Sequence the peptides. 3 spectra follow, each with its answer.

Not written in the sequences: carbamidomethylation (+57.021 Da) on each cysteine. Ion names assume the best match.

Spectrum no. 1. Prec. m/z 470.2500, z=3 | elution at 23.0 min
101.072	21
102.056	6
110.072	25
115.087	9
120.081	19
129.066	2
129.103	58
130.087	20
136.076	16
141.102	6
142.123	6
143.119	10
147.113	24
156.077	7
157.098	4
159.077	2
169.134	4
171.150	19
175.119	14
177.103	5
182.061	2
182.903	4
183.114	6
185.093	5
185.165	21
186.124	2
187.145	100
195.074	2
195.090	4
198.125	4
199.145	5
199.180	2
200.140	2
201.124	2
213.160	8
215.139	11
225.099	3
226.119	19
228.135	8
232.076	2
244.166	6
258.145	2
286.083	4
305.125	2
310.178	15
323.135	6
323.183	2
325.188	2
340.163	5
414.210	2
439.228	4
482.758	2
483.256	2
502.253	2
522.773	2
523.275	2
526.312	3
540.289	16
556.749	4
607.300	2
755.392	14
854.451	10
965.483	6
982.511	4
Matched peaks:
y_1 +K	147.113
y_2 +Y	310.178
y_6	755.392
y_7 +V	854.451
y_8 +Q	982.511
y_9(2+) +P	540.289
b_2 +TI	215.139
y_1-H2O	129.103
y_1-NH3	130.087
y_8-NH3	965.483
y_8-H2O(2+)	482.758
y_8-NH3(2+)	483.256
a_2	187.145
internal PQV	325.188
Q immonium	101.072
E immonium	102.056
Y immonium	136.076
Likeliest peptide: TIN[Deamidated]PQVSKTEYK (95%)
Calculated monoisotopic mass: 1407.7246 Da | Bonds covered: 7 of 11 | Order not shown by the fragments: T1-I2, S7-E10

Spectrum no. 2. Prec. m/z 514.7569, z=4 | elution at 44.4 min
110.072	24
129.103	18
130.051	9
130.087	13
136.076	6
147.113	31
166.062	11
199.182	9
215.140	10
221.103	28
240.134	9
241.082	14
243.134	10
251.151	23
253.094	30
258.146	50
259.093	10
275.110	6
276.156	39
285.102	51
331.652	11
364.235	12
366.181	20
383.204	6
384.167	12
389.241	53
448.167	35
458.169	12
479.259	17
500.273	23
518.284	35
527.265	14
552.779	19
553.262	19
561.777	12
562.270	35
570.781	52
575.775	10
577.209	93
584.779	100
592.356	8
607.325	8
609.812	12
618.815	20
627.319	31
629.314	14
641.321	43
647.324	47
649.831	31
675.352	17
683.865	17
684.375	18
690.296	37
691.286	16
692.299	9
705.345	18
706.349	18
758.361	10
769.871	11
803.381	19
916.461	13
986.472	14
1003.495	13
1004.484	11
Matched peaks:
y_1 +K	147.113
y_2 +E	276.156
y_3 +I	389.241
y_4 +E	518.284
y_5 +E	647.324
y_8 +DLQ	1003.495
y_9(2+) +H	570.781
y_10(2+) +I	627.319
y_11(2+) +L	683.865
b_2 +M[Oxidation]H	285.102
b_3 +Y	448.167
b_4 +E	577.209
b_5 +I	690.296
b_6 +L	803.381
b_7 +I	916.461
b_8(2+) +H	527.265
b_9(2+) +D	584.779
b_10(2+) +L	641.321
b_11(2+) +Q	705.345
b_12(2+) +E	769.871
y_1-H2O	129.103
y_1-NH3	130.087
y_2-H2O	258.146
y_4-H2O	500.273
y_5-H2O	629.314
y_6-NH3	758.361
y_8-NH3	986.472
y_9-H2O(2+)	561.777
y_9-NH3(2+)	562.270
y_10-NH3(2+)	618.815
y_11-NH3(2+)	675.352
b_2-CH4SO	221.103
b_3-CH4SO	384.167
b_9-H2O(2+)	575.775
internal EI-CO	215.140
internal EE-H2O	241.082
internal EI	243.134
internal IH	251.151
internal HD	253.094
internal EE	259.093
internal LIH	364.235
internal IHD	366.181
internal LIHD	479.259
H immonium	110.072
Y immonium	136.076
Likeliest peptide: M[Oxidation]HYEILIHDLQEEIEK (99%)
Calculated monoisotopic mass: 2054.9983 Da | Bonds covered: 14 of 15 | Order not shown by the fragments: M1-H2

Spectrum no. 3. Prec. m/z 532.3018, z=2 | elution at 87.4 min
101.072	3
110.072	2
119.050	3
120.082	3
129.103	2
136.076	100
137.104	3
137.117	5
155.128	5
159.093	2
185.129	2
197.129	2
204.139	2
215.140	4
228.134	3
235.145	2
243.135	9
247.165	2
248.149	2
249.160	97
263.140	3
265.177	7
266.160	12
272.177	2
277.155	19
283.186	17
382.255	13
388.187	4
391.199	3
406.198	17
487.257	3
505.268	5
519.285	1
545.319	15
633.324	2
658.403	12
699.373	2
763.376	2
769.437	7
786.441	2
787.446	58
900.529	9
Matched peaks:
y_5	658.403
y_6 +Q[Deamidated]	787.446
y_7 +I	900.529
b_2 +YI	277.155
b_3 +Q[Deamidated]	406.198
y_1-H2O	129.103
b_3-H2O	388.187
a_2	249.160
internal IQ[Deamidated]-CO	215.140
internal IQ[Deamidated]	243.135
Q immonium	101.072
Y immonium	136.076
Likeliest peptide: YIQ[Deamidated]NRLQK (85%) or other (15%)
Calculated monoisotopic mass: 1062.5822 Da | Bonds covered: 3 of 7 | Order not shown by the fragments: N4-K8

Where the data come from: Sample source (organism): Homo sapiens. The protease here was trypsin. Fragmentation | HCD.